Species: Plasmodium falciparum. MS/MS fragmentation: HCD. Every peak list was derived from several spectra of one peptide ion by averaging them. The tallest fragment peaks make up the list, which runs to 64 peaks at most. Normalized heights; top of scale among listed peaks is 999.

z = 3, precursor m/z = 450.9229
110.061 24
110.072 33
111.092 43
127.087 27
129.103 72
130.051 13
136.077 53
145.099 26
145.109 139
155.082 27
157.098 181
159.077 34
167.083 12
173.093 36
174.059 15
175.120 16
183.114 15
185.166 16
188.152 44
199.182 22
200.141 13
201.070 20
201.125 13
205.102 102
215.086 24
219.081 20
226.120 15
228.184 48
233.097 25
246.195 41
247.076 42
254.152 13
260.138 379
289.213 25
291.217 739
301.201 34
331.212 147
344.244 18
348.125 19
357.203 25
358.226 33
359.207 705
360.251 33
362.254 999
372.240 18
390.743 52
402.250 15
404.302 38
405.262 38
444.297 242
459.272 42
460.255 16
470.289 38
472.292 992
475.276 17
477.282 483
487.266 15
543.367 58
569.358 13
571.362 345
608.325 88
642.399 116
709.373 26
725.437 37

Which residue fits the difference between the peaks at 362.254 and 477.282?
gap=115.028; residue=aspartate (D); residue mass=115.027

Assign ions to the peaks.
- y1, 291.22
- y2, 362.25
- y3, 477.28
- y4, 608.33
- y5, 709.37
- b1, 260.14
- b2, 359.21
- b3, 472.29
- b4, 571.36
- b5, 642.40
- y2-H2O, 344.24
- y3-H2O, 459.27
- y3-NH3, 460.26
- b6-H2O, 725.44
- a2, 331.21
- a3, 444.30
- a4, 543.37
- int AT-CO, 145.10
- int AT-H2O, 155.08
- int AT, 173.09
- int TM-CO, 205.10
- int TM-H2O, 215.09
- int MD-CO, 219.08
- int TM, 233.10
- int MD, 247.08
- int TMD, 348.13
- cleaved tag, 145.11

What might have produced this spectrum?
(itraq4)-DVLVATMDAK(itraq4)
Estimated confidence: 99%
Other contenders: nothing close